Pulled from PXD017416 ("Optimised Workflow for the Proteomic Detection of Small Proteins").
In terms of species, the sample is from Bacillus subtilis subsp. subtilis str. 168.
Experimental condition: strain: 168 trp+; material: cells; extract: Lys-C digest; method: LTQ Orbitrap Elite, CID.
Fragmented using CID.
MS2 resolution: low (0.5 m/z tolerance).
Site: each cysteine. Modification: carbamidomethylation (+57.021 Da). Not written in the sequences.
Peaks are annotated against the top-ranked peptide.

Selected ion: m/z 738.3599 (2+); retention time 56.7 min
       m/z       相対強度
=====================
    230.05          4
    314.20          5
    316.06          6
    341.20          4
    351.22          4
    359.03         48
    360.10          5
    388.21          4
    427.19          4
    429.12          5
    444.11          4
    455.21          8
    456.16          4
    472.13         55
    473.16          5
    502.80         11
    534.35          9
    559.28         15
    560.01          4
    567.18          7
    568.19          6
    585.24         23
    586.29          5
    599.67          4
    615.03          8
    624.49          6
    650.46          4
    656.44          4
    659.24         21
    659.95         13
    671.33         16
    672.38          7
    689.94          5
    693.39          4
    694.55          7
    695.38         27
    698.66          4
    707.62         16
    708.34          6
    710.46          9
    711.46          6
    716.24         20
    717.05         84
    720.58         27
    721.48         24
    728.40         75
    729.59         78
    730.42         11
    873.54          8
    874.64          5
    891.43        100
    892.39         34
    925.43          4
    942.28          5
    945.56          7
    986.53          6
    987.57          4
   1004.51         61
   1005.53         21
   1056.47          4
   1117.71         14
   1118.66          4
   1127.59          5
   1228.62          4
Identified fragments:
534.35  y5
671.33  y6 +H
728.40  y7 +G
891.43  y8 +Y
1004.51  y9 +I
502.80  y9++
1117.71  y10 +I
559.28  y10++
659.24  y12++ +AE
230.05  b2 +(+43.01)-DA
359.03  b3 +E
472.13  b4 +I
585.24  b5 +I
942.28  b8 +YGH
1056.47  b9 +N
1127.59  b10 +A
986.53  y9-H2O
341.20  b3-H2O
455.21  b4-NH3
567.18  b5-H2O
444.11  a4
729.59  precursor-H2O++
360.10  b3 isotope
473.16  b4 isotope
586.29  b5 isotope
672.38  y6 isotope
892.39  y8 isotope
1005.53  y9 isotope
1118.66  y10 isotope
Proposed peptides:
1. (+43.01)-DAEIIYGHNATTK [70%]
2. another sequence or form [30%]